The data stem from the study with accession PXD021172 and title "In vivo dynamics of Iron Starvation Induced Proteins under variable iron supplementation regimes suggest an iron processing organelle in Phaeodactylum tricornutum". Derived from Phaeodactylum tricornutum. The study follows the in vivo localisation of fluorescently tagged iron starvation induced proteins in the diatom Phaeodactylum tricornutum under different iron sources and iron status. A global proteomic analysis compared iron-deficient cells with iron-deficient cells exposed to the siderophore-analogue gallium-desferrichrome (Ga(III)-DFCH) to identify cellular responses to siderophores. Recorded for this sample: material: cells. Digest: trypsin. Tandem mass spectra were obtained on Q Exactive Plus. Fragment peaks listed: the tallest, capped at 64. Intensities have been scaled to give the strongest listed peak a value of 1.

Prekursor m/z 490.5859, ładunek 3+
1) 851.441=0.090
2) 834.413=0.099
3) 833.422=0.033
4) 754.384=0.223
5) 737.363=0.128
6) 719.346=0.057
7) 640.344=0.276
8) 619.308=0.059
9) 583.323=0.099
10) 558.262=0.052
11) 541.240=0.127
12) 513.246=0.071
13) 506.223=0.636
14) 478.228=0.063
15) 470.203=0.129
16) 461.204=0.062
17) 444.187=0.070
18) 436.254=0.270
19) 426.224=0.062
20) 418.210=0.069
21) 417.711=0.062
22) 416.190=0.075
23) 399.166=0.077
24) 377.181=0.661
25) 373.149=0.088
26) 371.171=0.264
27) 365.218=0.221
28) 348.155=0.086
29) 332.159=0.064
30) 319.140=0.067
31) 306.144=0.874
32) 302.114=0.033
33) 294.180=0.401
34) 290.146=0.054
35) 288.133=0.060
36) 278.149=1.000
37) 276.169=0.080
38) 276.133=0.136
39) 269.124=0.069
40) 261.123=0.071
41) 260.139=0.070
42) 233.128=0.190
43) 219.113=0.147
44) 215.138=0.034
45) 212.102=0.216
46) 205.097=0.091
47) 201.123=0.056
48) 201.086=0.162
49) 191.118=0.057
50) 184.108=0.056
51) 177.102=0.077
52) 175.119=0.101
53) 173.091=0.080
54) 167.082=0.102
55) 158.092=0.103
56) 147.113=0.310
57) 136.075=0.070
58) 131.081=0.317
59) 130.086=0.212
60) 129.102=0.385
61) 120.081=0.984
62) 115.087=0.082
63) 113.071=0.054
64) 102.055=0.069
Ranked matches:
- [+57.0215]-TFAEIPNGFAAFK: 75%
- another sequence or form: 25%
Fragment annotation:
147.11	y1
294.18	y2
365.22	y3
436.25	y4
583.32	y5
640.34	y6
754.38	y7
851.44	y8
426.22	y8++
306.14	b2
377.18	b3
506.22	b4
619.31	b5
129.10	y1-H2O
130.09	y1-NH3
276.17	y2-H2O
737.36	y7-NH3
834.41	y8-NH3
417.71	y8-NH3++
288.13	b2-H2O
131.08	a1
278.15	a2
478.23	a4
173.09	int(AE-CO)
177.10	int(GF-CO)
184.11	int(PN-CO)
191.12	int(FA-CO)
201.09	int(AE)
205.10	int(GF)
212.10	int(PN)
219.11	int(FA)
269.12	int(PNG)
276.13	int(GFA)
319.14	int(NGF)
348.16	int(FAE)
416.19	int(PNGF)
558.26	int(PNGFAA)
102.06	imm(E)
120.08	imm(F)